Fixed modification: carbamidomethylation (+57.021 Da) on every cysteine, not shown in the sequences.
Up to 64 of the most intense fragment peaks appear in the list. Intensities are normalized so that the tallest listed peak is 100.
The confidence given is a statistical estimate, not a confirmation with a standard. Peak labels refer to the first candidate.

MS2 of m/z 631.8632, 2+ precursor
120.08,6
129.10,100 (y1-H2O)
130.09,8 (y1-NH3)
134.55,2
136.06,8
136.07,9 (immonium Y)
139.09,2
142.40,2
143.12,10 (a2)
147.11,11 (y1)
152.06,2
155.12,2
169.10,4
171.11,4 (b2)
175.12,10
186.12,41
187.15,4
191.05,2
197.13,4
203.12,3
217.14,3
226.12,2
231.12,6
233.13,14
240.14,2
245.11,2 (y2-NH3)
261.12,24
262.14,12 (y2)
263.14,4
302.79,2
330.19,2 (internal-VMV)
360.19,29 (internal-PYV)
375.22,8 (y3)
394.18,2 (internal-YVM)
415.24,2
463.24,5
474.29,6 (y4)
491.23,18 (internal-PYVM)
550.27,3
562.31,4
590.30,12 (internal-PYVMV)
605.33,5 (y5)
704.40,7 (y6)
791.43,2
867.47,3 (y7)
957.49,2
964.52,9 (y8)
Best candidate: LGKPYVMVIDK
Match probability: 0.99
Theoretical neutral mass: 1261.7104 Da
Share of listed intensity explained: 61%
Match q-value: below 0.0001
Precursor neutral mass: 1261.712 Da

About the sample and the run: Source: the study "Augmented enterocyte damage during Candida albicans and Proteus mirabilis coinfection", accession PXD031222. The study covers Candida albicans and Proteus mirabilis HI4320. Proteolytic enzyme: trypsin. The data come from Q Exactive HF.